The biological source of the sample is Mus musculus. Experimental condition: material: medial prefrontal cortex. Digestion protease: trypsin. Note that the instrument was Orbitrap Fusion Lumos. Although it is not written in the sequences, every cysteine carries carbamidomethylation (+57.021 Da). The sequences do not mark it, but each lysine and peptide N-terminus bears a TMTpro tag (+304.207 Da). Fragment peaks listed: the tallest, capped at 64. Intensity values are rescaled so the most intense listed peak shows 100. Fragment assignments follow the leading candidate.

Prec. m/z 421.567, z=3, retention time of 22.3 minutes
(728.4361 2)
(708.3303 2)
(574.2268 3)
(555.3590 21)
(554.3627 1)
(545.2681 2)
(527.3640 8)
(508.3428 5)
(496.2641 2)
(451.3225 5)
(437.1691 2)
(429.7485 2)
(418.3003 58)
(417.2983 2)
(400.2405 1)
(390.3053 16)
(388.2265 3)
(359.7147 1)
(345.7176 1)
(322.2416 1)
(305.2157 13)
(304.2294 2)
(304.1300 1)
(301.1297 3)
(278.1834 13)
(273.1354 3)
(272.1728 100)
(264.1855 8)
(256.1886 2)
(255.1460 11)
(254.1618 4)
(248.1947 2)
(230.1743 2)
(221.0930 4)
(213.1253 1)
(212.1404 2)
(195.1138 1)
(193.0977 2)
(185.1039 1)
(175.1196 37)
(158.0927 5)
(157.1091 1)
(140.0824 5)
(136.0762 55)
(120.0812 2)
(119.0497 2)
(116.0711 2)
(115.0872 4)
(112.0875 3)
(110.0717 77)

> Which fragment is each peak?
175.1196 y1+
272.1728 y2+
545.2681 y5+
273.1354 y5++
708.3303 y6+
418.3003 b1+
555.3590 b2+
278.1834 b2++
359.7147 b3++
388.2265 b4++
496.2641 b6++
157.1091 y1-H2O+
158.0927 y1-NH3+
254.1618 y2-H2O+
255.1460 y2-NH3+
429.7485 b5-H2O++
390.3053 a1+
527.3640 a2+
193.0977 internal-YG-CO
221.0930 internal-YG
301.1297 internal-HY
437.1691 internal-YGTD
110.0717 immonium H
112.0875 immonium R-NH3
136.0762 immonium Y
305.2157 whole tag

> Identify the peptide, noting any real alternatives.
* LHYGTDPR (confidence 99%)

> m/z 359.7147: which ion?
You are looking at b3++ at m/z 359.7147, which corresponds to the first 3 residues (LHY), charge 2+.

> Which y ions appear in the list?
y1, y2, y5 and y6.

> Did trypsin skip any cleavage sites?
Zero.